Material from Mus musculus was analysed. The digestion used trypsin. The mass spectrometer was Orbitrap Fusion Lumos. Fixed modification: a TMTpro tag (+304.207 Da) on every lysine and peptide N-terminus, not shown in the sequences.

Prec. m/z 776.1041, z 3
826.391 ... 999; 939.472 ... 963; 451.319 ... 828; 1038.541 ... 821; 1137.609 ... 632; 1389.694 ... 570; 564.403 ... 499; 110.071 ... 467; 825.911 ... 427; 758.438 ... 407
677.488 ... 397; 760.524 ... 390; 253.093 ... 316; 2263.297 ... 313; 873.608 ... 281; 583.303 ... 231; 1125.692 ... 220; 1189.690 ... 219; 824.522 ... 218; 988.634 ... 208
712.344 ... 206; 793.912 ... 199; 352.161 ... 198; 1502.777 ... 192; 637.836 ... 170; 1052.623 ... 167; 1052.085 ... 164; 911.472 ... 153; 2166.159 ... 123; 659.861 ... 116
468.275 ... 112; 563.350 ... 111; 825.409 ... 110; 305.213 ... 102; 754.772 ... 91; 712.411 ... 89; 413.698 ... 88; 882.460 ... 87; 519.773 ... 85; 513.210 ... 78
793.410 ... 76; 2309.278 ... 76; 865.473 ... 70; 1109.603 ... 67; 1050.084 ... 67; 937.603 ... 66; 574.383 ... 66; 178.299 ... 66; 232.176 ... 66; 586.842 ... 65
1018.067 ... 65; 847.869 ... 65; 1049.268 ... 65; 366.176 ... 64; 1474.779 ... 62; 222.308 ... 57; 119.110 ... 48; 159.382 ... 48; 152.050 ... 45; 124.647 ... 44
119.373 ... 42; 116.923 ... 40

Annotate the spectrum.
imm(H) (110.071) | internal HD (253.093) | cleaved tag (305.213) | internal VHD (352.161) | internal HDI (366.176) | y1 (451.319) | b1 (468.275) | internal HDIM(ox) (513.210) | y2 (564.403) | b2 (583.303) | b8^2 (637.836) | y3 (677.488) | b3 (712.344) | p-CH4SO^3 (754.772) | y4-CH4SO (760.524) | y4 (824.522) | b11^2 (825.409) | b4 (826.391) | y5-CH4SO (873.608) | a5 (911.472) | y5 (937.603) | b5 (939.472) | y6-CH4SO (988.634) | b6 (1038.541) | y6 (1052.623) | y7-CH4SO (1125.692) | b7 (1137.609) | y7 (1189.690) | b9 (1389.694) | a10 (1474.779) | b10 (1502.777)

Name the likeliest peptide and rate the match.
YDENLVVHDIM(ox)LLK - 0.99

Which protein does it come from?
Chymase (Cma1, P21844), residues 102 to 115.

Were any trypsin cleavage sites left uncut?
Zero.

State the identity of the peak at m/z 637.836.
mz=637.836; ion=b8^2; description=the first 8 residues (YDENLVVH), charge 2+

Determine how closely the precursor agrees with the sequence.
Calculated m/z 776.1039 implies an error of +0.2 ppm.